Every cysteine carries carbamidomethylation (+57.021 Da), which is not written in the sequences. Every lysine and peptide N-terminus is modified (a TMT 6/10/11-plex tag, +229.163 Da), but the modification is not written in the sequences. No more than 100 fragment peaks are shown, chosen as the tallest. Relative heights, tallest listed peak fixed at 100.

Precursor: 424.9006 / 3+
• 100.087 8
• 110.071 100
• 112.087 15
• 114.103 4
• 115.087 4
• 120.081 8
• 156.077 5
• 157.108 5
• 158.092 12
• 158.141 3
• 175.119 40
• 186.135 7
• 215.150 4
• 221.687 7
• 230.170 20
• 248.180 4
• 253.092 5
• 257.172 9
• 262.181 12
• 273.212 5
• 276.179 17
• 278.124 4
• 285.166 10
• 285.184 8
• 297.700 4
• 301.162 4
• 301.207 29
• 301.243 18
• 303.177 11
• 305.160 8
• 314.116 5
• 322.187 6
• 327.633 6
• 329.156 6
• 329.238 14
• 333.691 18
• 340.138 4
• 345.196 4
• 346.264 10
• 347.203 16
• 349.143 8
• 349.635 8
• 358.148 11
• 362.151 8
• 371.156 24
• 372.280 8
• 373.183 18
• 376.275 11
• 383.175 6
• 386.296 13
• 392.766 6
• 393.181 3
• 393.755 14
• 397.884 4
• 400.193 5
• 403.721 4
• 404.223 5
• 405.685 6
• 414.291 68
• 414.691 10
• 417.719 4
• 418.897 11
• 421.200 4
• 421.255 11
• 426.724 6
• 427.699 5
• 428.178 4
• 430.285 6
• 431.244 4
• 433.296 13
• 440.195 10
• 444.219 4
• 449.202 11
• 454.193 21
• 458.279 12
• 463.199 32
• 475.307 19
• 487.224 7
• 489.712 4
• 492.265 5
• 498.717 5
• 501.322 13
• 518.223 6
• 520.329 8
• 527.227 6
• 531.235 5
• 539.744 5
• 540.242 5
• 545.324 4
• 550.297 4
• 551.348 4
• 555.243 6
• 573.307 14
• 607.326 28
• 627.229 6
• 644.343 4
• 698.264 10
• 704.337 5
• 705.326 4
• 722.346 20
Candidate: AIHN[Deamidated]GEVFR [99%]
PTMs: deamidation on N4
Error: -2.0 ppm
Intensity explained: 41%
Bonds covered: 8 of 8
Residues whose order the peaks leave open: none
Peak labels: y1 (175.119), y2 (322.187), y3 (421.255), y4 (550.297), y6 (722.346), b1 (301.207), b2 (414.291), b3 (551.348), b3++ (276.179), b4++ (333.691), b6++ (426.724), y1-H2O (157.108), y1-NH3 (158.092), y2-NH3 (305.160), y6-H2O (704.337), y6-NH3 (705.326), y7-H2O++ (421.200), b6-H2O++ (417.719), a1 (273.212), a2 (386.296), parent-H2O+++ (418.897), internal HN[Deamidated] (253.092), immonium H (110.071), immonium R-NH3 (112.087), immonium F (120.081), intact tag (230.170)

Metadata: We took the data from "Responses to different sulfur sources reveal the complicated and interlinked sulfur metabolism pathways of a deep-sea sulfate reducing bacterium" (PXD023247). The sample derives from Oceanidesulfovibrio marinus. Recorded for this sample: run type: fraction series; strain: CS1; material: cells. Proteins were digested with trypsin. Fragment spectra were generated by HCD and measured on Q Exactive Plus.